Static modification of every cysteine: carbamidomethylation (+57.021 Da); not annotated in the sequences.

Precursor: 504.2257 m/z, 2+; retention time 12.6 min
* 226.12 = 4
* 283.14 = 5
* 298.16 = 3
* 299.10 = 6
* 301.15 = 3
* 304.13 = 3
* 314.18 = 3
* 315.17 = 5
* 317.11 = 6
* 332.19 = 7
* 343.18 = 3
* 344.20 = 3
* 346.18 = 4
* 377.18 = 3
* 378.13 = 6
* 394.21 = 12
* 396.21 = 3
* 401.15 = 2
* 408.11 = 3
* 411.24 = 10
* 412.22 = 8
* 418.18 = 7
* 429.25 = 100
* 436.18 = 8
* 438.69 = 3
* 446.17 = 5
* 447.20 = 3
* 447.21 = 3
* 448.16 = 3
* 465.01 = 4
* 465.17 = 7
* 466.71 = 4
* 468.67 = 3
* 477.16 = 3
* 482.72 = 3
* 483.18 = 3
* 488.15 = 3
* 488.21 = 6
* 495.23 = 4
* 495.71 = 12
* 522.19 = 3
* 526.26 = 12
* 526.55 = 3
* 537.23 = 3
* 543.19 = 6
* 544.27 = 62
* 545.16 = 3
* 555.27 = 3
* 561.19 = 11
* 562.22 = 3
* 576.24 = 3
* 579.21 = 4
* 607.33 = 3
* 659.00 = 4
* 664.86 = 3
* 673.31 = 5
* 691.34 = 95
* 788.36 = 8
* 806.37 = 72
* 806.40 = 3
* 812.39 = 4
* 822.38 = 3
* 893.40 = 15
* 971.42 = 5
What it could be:
- GGSDFDPQGK - near certain, 99%
PTMs: none; Molecular formula: C42H62N12O17; Monoisotopic mass: 1006.4356 Da; Intensity explained: 76%; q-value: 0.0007; Observed mass: 1006.437 Da; Order not fixed by the main ion series: Q8-K10
Matched peaks: 429.25 y4 | 691.34 y6 | 806.37 y7 | 544.27 y5 | 893.40 y8 | 526.26 y5-H2O | 495.71 prec-NH3²⁺ | 561.19 b6-H2O | 411.24 y4-H2O | 788.36 y7-H2O | 412.22 y4-NH3 | 332.19 y3 | 317.11 b4 | 378.13 internal DFD | 299.10 b4-H2O | 283.14 internal PQG | 315.17 y3-NH3 | 446.17 b5-H2O | 466.71 y9-H2O²⁺ | 579.21 b6 | 346.18 y6²⁺ | 226.12 internal PQ | 438.69 y8-NH3²⁺ | 314.18 y3-H2O | 447.20 y8²⁺

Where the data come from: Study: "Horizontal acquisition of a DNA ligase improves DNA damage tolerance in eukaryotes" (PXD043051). Origin (species): Adineta vaga. Experimental condition: material: whole animal soluble protein extract. Proteins were subjected to digestion with trypsin. The instrument used was timsTOF Pro.